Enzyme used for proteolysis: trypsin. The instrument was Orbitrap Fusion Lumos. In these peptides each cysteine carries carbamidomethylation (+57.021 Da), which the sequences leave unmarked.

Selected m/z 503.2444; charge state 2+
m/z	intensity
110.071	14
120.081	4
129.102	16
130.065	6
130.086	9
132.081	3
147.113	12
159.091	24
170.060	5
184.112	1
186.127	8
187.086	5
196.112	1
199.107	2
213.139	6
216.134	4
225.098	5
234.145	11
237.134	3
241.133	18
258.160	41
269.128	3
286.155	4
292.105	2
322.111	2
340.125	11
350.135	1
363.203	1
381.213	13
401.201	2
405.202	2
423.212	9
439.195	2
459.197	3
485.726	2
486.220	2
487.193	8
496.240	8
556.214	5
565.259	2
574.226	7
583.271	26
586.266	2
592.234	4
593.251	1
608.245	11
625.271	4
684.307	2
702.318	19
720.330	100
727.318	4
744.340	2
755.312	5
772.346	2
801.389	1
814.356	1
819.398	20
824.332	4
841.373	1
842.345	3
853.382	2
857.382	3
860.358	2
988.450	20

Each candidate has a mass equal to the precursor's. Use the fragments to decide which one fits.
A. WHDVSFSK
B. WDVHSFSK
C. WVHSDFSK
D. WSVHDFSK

Best fit: C

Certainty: 99%
Ions assigned: [(110.071, "Imm-H"), (120.081, "Imm-F"), (129.102, "y1-H2O"), (130.086, "y1-NH3"), (147.113, "y1"), (159.091, "Imm-W"), (216.134, "y2-H2O"), (225.098, "int HS"), (234.145, "y2"), (237.134, "int VH"), (258.160, "a2"), (286.155, "b2"), (340.125, "int HSD"), (350.135, "int SDF"), (363.203, "y3-H2O"), (381.213, "y3"), (401.201, "y7-H2O++"), (405.202, "b3-H2O"), (423.212, "b3"), (439.195, "int VHSD"), (487.193, "int HSDF"), (496.240, "y4"), (565.259, "y5-H2O"), (583.271, "y5"), (625.271, "b5"), (702.318, "y6-H2O"), (720.330, "y6"), (772.346, "b6"), (801.389, "y7-H2O"), (819.398, "y7")]